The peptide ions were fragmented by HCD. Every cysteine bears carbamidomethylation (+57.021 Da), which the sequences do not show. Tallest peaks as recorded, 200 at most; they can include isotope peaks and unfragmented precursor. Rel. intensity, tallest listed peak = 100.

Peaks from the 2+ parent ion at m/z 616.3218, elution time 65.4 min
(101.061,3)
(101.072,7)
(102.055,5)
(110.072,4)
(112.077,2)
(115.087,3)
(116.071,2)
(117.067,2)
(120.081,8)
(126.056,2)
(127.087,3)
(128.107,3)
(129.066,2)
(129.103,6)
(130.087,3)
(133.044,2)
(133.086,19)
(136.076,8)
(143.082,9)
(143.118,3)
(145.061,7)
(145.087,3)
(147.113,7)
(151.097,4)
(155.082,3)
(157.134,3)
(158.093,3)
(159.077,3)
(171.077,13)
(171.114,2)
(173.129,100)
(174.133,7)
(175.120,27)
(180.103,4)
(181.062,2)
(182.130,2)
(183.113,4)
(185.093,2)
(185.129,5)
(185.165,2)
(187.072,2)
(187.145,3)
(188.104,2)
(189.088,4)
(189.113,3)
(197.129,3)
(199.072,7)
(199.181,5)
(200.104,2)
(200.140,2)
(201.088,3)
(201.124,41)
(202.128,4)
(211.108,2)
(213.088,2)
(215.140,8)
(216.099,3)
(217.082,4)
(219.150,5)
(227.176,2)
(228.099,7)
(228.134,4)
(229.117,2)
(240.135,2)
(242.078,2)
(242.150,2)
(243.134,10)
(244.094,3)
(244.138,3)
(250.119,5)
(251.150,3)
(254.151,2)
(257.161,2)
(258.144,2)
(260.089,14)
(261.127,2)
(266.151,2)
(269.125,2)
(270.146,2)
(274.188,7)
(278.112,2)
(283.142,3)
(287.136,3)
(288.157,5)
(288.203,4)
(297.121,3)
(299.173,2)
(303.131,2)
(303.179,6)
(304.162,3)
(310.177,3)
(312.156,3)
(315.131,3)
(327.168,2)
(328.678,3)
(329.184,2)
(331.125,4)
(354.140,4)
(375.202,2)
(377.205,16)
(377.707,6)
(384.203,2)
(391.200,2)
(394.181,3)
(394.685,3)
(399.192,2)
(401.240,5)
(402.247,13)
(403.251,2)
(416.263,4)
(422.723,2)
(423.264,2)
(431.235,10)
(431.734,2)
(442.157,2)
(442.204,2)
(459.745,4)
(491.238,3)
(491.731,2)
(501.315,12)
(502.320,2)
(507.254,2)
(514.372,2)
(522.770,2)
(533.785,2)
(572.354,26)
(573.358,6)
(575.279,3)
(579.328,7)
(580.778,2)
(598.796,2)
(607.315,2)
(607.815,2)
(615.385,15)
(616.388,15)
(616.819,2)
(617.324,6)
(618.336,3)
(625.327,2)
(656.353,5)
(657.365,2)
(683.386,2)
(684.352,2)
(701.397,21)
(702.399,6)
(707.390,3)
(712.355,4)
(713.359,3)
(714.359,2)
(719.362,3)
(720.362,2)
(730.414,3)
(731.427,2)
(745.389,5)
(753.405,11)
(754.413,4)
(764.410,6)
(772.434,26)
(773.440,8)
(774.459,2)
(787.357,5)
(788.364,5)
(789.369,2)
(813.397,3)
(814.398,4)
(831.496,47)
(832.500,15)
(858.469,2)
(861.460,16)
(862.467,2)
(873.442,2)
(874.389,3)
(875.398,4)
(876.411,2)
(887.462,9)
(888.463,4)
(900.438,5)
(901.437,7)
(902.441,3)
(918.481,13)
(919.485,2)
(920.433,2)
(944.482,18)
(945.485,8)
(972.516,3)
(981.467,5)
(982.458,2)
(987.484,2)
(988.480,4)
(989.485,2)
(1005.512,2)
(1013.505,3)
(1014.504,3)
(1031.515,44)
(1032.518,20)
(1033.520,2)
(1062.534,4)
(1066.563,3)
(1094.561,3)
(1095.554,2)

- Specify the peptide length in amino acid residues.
  12 amino acid residues.

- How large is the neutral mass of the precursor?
  It comes to 1230.629 Da, via (m/z − 1.00728) × 2.

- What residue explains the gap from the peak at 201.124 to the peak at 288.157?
  It works out to 87.033, which fits serine (S) (residue mass 87.032).

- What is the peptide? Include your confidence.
  1. SLSGDAEAVQVR [high, 99%]

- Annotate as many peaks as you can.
  y1 = 175.12; y2 = 274.19; y3 = 402.25; y4 = 501.32; y5 = 572.35; y6 = 701.40; y7 = 772.43; y8 = 887.46; y9 = 944.48; y10 = 1031.52; b2 = 201.12; b3 = 288.16; y1-NH3 = 158.09; y2-NH3 = 257.16; y6-H2O = 683.39; y10-H2O = 1013.51; y10-H2O^2+ = 507.25; b2-H2O = 183.11; b3-H2O = 270.15; b4-H2O = 327.17; a2 = 173.13; parent-H2O^2+ = 607.32; int SG-CO = 117.07; int AV-CO = 143.12; int SG = 145.06; int DA-CO = 159.08; int AV = 171.11; int DA = 187.07; int VQ-CO = 200.14; int AE = 201.09; int VQ = 228.13; int LSG-H2O = 240.14; int SGD-H2O = 242.08; int GDA = 244.09; int LSG = 258.14; int SGD = 260.09; int AVQ = 299.17; int SGDA = 331.13; Imm-Q = 101.07; Imm-E = 102.06; a2 M+1 = 174.13; b2 M+1 = 202.13; y3 M+1 = 403.25; y4 M+1 = 502.32; y5 M+1 = 573.36; parent-H2O^2+ M+1 = 607.82; y6 M+1 = 702.40; y7 M+1 = 773.44; y8 M+1 = 888.46; y9 M+1 = 945.49; y10-H2O M+1 = 1014.50; y10 M+1 = 1032.52; y10 M+2 = 1033.52

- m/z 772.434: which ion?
  m/z 772.434 is identified as y7, representing the last 7 residues (AEAVQVR), charge 1+.

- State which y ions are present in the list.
  y1, y2, y3, y4, y5, y6, y7, y8, y9 and y10.

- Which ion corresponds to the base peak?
  m/z 173.129: a2, the first 2 residues (SL), charge 1+, minus CO.